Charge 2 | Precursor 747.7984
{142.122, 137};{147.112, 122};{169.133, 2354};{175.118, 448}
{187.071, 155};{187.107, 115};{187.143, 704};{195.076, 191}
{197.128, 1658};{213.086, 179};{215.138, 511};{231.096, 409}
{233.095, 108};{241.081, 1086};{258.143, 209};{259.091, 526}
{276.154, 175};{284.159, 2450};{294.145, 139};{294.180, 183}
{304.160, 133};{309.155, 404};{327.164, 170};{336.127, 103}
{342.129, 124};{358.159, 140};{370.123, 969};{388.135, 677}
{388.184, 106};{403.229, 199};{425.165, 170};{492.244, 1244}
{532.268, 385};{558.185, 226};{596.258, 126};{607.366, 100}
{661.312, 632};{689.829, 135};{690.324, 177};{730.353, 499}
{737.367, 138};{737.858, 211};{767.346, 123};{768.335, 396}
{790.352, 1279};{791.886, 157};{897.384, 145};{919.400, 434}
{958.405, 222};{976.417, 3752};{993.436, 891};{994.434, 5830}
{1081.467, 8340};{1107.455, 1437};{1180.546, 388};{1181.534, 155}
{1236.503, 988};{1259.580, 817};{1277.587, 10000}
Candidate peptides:
#1 EEEMGEEEEVER, probability 99%
Mods: none
Formula: C58H91N15O29S
Theoretical neutral mass: 1493.5828 Da
Intensity explained: 26%
From protein: Chromodomain-helicase-DNA-binding protein 4 (CHD4, Q14839)
Location: 1289-1300
Taxon: Homo sapiens
Assignments:
{142.122, 137} "n/a";{147.112, 122} "n/a";{169.133, 2354} "n/a";{175.118, 448} "y1+"
{187.071, 155} "n/a";{187.107, 115} "n/a";{187.143, 704} "n/a";{195.076, 191} "n/a"
{197.128, 1658} "n/a";{213.086, 179} "n/a";{215.138, 511} "n/a";{231.096, 409} "a2+"
{233.095, 108} "n/a";{241.081, 1086} "b2-H2O+";{258.143, 209} "n/a";{259.091, 526} "b2+"
{276.154, 175} "n/a";{284.159, 2450} "n/a";{294.145, 139} "n/a";{294.180, 183} "n/a"
{304.160, 133} "y2+";{309.155, 404} "n/a";{327.164, 170} "n/a";{336.127, 103} "n/a"
{342.129, 124} "n/a";{358.159, 140} "internal EEV";{370.123, 969} "b3-H2O+";{388.135, 677} "b3+"
{388.184, 106} "n/a";{403.229, 199} "y3+";{425.165, 170} "n/a";{492.244, 1244} "n/a"
{532.268, 385} "y4+";{558.185, 226} "b5-H2O+";{596.258, 126} "n/a";{607.366, 100} "n/a"
{661.312, 632} "y5+";{689.829, 135} "n/a";{690.324, 177} "n/a";{730.353, 499} "n/a"
{737.367, 138} "n/a";{737.858, 211} "n/a";{767.346, 123} "n/a";{768.335, 396} "n/a"
{790.352, 1279} "y6+";{791.886, 157} "n/a";{897.384, 145} "n/a";{919.400, 434} "y7+"
{958.405, 222} "y8-H2O+";{976.417, 3752} "y8+";{993.436, 891} "n/a";{994.434, 5830} "n/a"
{1081.467, 8340} "n/a";{1107.455, 1437} "y9+";{1180.546, 388} "n/a";{1181.534, 155} "n/a"
{1236.503, 988} "y10+";{1259.580, 817} "n/a";{1277.587, 10000} "n/a"

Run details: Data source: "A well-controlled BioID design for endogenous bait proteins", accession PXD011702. Species: Homo sapiens. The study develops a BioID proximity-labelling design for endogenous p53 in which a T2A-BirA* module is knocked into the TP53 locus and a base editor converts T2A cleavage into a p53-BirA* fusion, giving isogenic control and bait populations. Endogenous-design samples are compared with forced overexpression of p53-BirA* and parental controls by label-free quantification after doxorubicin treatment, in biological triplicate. Sample conditions: strain: HCT116; material: cells; treatment: doxorubicin and biotin; dose: doxorubicin 1 µM; biotin 50 µM; time: 24 h; medium: McCoy's 5A with dialyzed FBS; extract: streptavidin enrichment of biotinylated proteins. The proteins had been digested by trypsin. Measured on Q Exactive. Fragment peaks have been charge-reduced to 1+ wherever their charge could be determined.